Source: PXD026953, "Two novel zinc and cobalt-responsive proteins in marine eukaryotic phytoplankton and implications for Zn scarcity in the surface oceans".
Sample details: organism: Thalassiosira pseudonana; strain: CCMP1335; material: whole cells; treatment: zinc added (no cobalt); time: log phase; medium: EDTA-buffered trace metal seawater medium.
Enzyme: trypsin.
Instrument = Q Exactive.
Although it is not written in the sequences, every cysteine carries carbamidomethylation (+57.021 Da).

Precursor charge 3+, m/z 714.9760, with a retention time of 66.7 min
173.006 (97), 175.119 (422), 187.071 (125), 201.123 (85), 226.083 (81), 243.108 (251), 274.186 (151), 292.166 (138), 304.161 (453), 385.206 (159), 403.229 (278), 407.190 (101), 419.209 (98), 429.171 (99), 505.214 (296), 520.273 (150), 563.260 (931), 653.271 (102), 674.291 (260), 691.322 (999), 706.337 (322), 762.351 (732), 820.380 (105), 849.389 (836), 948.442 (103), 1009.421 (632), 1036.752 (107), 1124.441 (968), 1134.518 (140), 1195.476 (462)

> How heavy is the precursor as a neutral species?
2141.906 Da [(m/z − 1.00728) × 3].

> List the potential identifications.
YKDIGENQADCSAQCVER
How sure: very strong

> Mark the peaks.
175.12 is y1, 187.07 is int(GE), 243.11 is int(NQ), 292.17 is b2, 304.16 is y2, 403.23 is y3, 407.19 is b3, 429.17 is int(GENQ), 505.21 is y8++, 520.27 is b4, 563.26 is y4, 653.27 is y11-H2O++, 674.29 is y5-NH3, 691.32 is y5, 706.34 is b6, 762.35 is y6, 820.38 is b7, 849.39 is y7, 948.44 is b8, 1009.42 is y8, 1124.44 is y9, 1134.52 is b10, 1195.48 is y10

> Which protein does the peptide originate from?
Uncharacterized protein (THAPS_25387, B5YLZ3, Thalassiosira pseudonana), residues 62 to 79.